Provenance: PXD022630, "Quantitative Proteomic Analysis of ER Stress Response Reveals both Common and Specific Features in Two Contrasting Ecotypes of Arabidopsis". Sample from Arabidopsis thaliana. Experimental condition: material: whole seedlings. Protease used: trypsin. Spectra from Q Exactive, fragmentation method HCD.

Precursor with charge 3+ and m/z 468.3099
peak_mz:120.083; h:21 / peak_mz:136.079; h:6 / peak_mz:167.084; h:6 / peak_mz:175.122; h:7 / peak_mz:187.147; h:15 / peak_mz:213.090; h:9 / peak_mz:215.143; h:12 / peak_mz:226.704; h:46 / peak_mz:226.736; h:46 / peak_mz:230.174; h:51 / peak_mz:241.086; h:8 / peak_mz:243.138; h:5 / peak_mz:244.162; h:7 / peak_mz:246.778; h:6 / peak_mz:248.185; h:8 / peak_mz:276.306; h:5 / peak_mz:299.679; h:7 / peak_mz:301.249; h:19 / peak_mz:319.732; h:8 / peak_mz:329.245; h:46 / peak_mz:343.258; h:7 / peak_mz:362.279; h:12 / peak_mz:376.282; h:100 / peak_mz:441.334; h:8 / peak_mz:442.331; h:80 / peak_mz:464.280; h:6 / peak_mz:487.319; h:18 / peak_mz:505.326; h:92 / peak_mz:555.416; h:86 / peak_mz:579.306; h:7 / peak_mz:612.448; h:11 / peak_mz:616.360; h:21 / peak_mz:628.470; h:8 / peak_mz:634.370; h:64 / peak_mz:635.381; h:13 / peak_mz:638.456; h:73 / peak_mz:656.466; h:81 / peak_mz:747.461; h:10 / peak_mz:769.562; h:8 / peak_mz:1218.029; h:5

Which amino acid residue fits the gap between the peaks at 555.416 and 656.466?
That is a gap of 101.050, so it matches threonine (T) (residue mass 101.048).

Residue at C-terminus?
That is lysine (K).

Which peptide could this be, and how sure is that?
(+229.16)-VLLTLEEK(+229.16) 0.99

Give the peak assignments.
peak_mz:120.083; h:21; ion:? / peak_mz:136.079; h:6; ion:? / peak_mz:167.084; h:6; ion:? / peak_mz:175.122; h:7; ion:? / peak_mz:187.147; h:15; ion:int(LT-CO) / peak_mz:213.090; h:9; ion:? / peak_mz:215.143; h:12; ion:int(LT) / peak_mz:226.704; h:46; ion:? / peak_mz:226.736; h:46; ion:? / peak_mz:230.174; h:51; ion:whole tag / peak_mz:241.086; h:8; ion:? / peak_mz:243.138; h:5; ion:int(LE) / peak_mz:244.162; h:7; ion:y2-H2O++ / peak_mz:246.778; h:6; ion:? / peak_mz:248.185; h:8; ion:? / peak_mz:276.306; h:5; ion:? / peak_mz:299.679; h:7; ion:? / peak_mz:301.249; h:19; ion:a1+ / peak_mz:319.732; h:8; ion:? / peak_mz:329.245; h:46; ion:b1+ / peak_mz:343.258; h:7; ion:? / peak_mz:362.279; h:12; ion:? / peak_mz:376.282; h:100; ion:y1+ / peak_mz:441.334; h:8; ion:? / peak_mz:442.331; h:80; ion:b2+ / peak_mz:464.280; h:6; ion:? / peak_mz:487.319; h:18; ion:y2-H2O+ / peak_mz:505.326; h:92; ion:y2+ / peak_mz:555.416; h:86; ion:b3+ / peak_mz:579.306; h:7; ion:? / peak_mz:612.448; h:11; ion:? / peak_mz:616.360; h:21; ion:y3-H2O+ / peak_mz:628.470; h:8; ion:a4+ / peak_mz:634.370; h:64; ion:y3+ / peak_mz:635.381; h:13; ion:y3+ isotope / peak_mz:638.456; h:73; ion:b4-H2O+ / peak_mz:656.466; h:81; ion:b4+ / peak_mz:747.461; h:10; ion:y4+ / peak_mz:769.562; h:8; ion:b5+ / peak_mz:1218.029; h:5; ion:?

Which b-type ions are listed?
b1, b2, b3, b4 and b5.

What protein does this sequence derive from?
Glutathione S-transferase DHAR2 (DHAR2, Q9FRL8), residues 26 to 33 (shared; other genes: 1).